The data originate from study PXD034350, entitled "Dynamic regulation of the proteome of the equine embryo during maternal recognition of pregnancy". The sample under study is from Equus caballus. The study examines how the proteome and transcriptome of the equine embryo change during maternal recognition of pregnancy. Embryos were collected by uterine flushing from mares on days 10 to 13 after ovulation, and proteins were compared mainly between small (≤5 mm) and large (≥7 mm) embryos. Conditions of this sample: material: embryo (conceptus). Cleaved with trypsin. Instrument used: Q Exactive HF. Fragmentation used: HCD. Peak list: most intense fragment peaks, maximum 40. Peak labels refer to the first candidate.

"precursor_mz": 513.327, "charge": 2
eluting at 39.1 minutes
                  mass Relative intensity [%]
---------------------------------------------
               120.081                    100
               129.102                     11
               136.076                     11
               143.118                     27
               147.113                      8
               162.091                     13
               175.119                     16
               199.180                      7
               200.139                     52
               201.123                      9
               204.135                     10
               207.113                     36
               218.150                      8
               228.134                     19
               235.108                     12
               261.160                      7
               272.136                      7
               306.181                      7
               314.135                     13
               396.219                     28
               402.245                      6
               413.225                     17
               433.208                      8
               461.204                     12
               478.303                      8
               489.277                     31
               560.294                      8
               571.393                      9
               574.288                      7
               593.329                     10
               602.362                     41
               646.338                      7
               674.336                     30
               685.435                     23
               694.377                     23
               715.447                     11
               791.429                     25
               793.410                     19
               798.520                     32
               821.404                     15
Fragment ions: 175.12: y1, 571.39: y5, 685.44: y6, 798.52: y7, 228.13: b2, 200.14: a2
Proposed peptide: (cam)-GLLNAIVIR (confidence 65%); alternatively something unlisted (confidence 35%)
Neutral mass: 1024.639 Da